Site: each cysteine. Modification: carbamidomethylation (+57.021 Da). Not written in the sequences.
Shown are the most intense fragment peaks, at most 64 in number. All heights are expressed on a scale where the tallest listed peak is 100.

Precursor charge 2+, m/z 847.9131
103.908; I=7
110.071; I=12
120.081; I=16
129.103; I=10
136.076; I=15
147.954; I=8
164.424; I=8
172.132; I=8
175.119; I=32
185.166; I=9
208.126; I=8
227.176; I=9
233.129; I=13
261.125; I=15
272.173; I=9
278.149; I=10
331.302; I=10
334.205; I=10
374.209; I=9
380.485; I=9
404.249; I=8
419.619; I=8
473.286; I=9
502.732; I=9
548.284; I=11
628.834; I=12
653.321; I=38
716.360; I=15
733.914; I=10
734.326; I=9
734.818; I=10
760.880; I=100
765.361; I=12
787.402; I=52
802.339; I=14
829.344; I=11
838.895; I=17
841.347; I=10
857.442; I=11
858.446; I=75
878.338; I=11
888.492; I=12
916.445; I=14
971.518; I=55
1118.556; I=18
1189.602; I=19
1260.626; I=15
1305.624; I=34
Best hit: SSPYAAM(ox)LAAQDVAQR - 99%
Elemental formula: C71H115N21O25S
Calculated mass: 1693.8094 Da
Intensity explained: 54%
Bond coverage: 11 of 15
Taxon: Homo sapiens
Stretches of unproven order: P3-Y4, Q11-D12, A14-Q15
Annotated peaks: 175.119 -> y1; 374.209 -> y3; 473.286 -> y4; 716.360 -> y6; 787.402 -> y7; 858.446 -> y8; 971.518 -> y9; 1118.556 -> y10; 1189.602 -> y11; 1260.626 -> y12; 760.880 -> y14++; 838.895 -> prec-H2O++; 233.129 -> int. PY-CO; 261.125 -> int. PY; 136.076 -> immonium Y

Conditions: Organism: Homo sapiens. Sample conditions: method: Q Exactive, LC-MS/MS. Fragmentation was done with HCD.